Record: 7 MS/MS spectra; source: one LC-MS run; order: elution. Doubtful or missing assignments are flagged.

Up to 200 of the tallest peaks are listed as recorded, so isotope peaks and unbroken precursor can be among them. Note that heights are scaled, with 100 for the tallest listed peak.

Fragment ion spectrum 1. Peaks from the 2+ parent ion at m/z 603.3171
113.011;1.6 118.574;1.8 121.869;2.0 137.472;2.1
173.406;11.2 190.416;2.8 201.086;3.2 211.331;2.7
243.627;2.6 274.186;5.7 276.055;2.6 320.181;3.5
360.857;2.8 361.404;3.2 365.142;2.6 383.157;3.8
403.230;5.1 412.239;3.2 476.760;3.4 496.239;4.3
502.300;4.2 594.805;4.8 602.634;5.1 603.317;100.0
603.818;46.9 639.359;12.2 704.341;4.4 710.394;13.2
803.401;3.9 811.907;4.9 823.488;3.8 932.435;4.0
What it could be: {"EAAE(-h2o)LAHVEVR": "low, 60%", "E(-h2o)AAELAHVEVR": "very low, 25%"}
The fragments leave the site open.
Peak identities for the first candidate: 201.086 is b2; 274.186 is y2; 320.181 is y5^2; 365.142 is b4-H2O; 383.157 is b4; 403.230 is y3; 412.239 is y7^2; 496.239 is b5; 502.300 is y4; 594.805 is prec-NH3^2; 603.317 is prec^2; 603.818 is prec^2 M+1; 639.359 is y5; 704.341 is b7; 710.394 is y6; 803.401 is b8; 823.488 is y7; 932.435 is b9

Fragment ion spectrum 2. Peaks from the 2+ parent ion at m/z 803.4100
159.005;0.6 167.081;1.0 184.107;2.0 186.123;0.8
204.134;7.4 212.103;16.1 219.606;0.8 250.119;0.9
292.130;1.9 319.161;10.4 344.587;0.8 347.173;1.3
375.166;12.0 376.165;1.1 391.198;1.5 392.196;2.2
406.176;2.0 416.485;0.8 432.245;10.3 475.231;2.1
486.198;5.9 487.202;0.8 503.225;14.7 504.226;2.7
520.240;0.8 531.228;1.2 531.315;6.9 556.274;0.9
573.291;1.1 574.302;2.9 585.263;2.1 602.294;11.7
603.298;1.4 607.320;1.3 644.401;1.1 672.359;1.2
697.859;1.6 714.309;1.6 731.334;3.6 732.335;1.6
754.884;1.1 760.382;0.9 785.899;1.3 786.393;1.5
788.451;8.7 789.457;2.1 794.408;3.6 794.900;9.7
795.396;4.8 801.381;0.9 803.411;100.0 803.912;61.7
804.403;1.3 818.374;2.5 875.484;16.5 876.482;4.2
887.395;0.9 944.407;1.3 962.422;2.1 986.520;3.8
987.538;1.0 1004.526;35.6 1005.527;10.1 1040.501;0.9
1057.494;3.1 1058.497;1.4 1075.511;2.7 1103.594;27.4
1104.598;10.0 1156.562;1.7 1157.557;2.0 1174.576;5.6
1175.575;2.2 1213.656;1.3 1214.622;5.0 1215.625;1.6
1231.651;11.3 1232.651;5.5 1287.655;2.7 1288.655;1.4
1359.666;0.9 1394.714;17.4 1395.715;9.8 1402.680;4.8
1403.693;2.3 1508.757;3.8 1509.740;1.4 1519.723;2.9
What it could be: {"PNYQVESGSIVIDGK": "very high, 99%"}
Peak identities: 184.107 is a2; 186.123 is y2-H2O; 204.134 is y2; 212.103 is b2; 292.130 is internal YQ; 319.161 is y3; 347.173 is a3; 375.166 is b3; 376.165 is b3 M+1; 391.198 is internal YQV; 432.245 is y4; 475.231 is a4; 486.198 is b4-NH3; 487.202 is b4-NH3 M+1; 503.225 is b4; 504.226 is b4 M+1; 520.240 is internal YQVE; 531.315 is y5; 574.302 is a5; 585.263 is b5-NH3; 602.294 is b5; 603.298 is b5 M+1; 607.320 is y12-H2O^2; 644.401 is y6; 697.859 is y13^2; 714.309 is b6-NH3; 731.334 is b6; 732.335 is b6 M+1; 754.884 is y14^2; 788.451 is y8; 789.457 is y8 M+1; 794.408 is prec-H2O^2; 794.900 is prec-NH3^2; 795.396 is prec-NH3^2 M+1; 803.411 is prec^2; 803.912 is prec^2 M+1; 818.374 is b7; 875.484 is y9; 876.482 is y9 M+1; 944.407 is b9-H2O; 962.422 is b9; 986.520 is y10-H2O; 1004.526 is y10; 1005.527 is y10 M+1; 1057.494 is b10-H2O; 1058.497 is b10-H2O M+1; 1075.511 is b10; 1103.594 is y11; 1104.598 is y11 M+1; 1156.562 is b11-H2O; 1157.557 is b11-NH3; 1174.576 is b11; 1175.575 is b11 M+1; 1214.622 is y12-NH3; 1215.625 is y12-NH3 M+1; 1231.651 is y12; 1232.651 is y12 M+1; 1287.655 is b12; 1288.655 is b12 M+1; 1394.714 is y13; 1395.715 is y13 M+1; 1402.680 is b13; 1403.693 is b13 M+1; 1508.757 is y14

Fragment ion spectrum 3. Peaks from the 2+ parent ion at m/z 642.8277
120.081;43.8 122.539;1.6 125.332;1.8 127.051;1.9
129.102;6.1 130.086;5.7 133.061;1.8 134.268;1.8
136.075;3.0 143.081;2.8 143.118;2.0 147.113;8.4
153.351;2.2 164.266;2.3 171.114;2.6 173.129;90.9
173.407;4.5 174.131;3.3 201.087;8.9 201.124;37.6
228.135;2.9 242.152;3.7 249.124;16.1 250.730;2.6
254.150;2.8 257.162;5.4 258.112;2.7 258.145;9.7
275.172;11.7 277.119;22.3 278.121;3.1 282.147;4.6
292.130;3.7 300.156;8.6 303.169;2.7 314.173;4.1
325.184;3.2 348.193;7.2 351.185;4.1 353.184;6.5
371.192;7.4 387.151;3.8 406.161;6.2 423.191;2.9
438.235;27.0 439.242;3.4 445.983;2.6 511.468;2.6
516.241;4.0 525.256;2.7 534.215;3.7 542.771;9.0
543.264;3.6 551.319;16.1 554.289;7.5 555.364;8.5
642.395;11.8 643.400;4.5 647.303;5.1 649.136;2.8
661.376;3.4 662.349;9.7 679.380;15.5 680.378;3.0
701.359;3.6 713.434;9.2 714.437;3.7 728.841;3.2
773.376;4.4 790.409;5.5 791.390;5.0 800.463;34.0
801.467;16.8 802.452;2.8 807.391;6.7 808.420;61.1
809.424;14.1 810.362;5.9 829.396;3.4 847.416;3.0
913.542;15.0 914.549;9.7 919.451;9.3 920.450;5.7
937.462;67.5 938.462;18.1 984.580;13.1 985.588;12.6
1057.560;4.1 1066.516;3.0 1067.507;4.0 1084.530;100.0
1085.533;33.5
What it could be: {"SLFEQ(deam)QLYQK": "very high, 99%"}
Peak identities: 120.081 is Imm-F; 129.102 is y1-H2O; 130.086 is y1-NH3; 136.075 is Imm-Y; 147.113 is y1; 173.129 is a2; 174.131 is a2 M+1; 201.124 is b2; 242.152 is internal QL; 249.124 is internal FE-CO; 257.162 is y2-H2O; 258.145 is y2-NH3; 275.172 is y2; 277.119 is internal FE; 278.121 is internal FE M+1; 292.130 is internal YQ; 348.193 is b3; 371.192 is internal Q(deam)QL; 387.151 is internal EQ(deam)Q; 406.161 is internal FEQ(deam); 438.235 is y3; 439.242 is y3 M+1; 542.771 is y8^2; 551.319 is y4; 662.349 is y5-NH3; 679.380 is y5; 680.378 is y5 M+1; 791.390 is y6-NH3; 808.420 is y6; 809.424 is y6 M+1; 847.416 is b7; 919.451 is y7-H2O; 920.450 is y7-H2O M+1; 937.462 is y7; 938.462 is y7 M+1; 1066.516 is y8-H2O; 1067.507 is y8-NH3; 1084.530 is y8; 1085.533 is y8 M+1

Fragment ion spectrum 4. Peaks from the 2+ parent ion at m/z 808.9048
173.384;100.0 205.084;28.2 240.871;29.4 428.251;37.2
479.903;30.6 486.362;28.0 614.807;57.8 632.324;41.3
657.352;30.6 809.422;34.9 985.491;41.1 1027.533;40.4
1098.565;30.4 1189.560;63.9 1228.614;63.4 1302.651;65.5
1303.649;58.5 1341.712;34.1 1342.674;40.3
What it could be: {"ASGVLDDEVVKDIAAD": "high, 90%"}
Peak identities: 205.084 is y2; 428.251 is b5; 614.807 is b12^2; 632.324 is y6; 985.491 is b10; 1189.560 is y11; 1228.614 is b12; 1302.651 is y12; 1303.649 is y12 M+1; 1341.712 is b13

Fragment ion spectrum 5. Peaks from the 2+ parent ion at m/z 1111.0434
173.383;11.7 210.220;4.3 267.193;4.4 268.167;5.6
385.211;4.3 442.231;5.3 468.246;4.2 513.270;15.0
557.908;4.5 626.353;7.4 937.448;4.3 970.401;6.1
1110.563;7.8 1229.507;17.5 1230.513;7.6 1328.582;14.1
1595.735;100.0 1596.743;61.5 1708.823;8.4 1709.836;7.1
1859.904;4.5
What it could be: {"LAQ(deam)AQIPAVVGTTGFTDDEMR": "moderate, 80%", "LAQAQ(deam)IPAVVGTTGFTDDEMR": "very low, 5%"}
The fragments leave the site open.
Peak identities for the first candidate: 268.167 is internal PAV; 385.211 is b4; 442.231 is internal Q(deam)AQI; 513.270 is b5; 626.353 is b6; 970.401 is y8; 1229.507 is y11; 1230.513 is y11 M+1; 1328.582 is y12; 1595.735 is y15; 1596.743 is y15 M+1; 1708.823 is y16; 1709.836 is y16 M+1

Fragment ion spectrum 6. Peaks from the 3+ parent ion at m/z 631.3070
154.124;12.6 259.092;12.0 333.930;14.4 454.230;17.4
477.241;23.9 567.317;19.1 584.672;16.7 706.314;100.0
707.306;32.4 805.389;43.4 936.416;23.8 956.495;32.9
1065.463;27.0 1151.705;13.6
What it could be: {"EGAITLIEQ(deam)MVNDSQSR": "high, 90%"}
Peak identities: 259.092 is internal EQ(deam); 454.230 is b5-H2O; 477.241 is y4; 567.317 is b6-H2O; 706.314 is y6; 805.389 is y7; 936.416 is y8; 956.495 is b9; 1065.463 is y9

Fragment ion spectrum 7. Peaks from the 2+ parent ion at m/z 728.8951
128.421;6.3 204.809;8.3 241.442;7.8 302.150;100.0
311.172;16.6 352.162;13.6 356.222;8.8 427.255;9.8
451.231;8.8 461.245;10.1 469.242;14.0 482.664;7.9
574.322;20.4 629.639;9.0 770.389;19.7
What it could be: {"ELLAFIPGGVSAPW": "high, 90%"}
Peak identities: 302.150 is y2; 311.172 is internal PGGV; 356.222 is b3; 427.255 is b4; 469.242 is internal PGGVSA; 574.322 is b5; 770.389 is y8

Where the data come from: The sample is from Ferrimicrobium acidiphilum DSM 19497. Sample details: strain: DSM 19497; material: cells. The proteins were cleaved with trypsin. Recorded with HCD fragmentation (instrument: Orbitrap Fusion).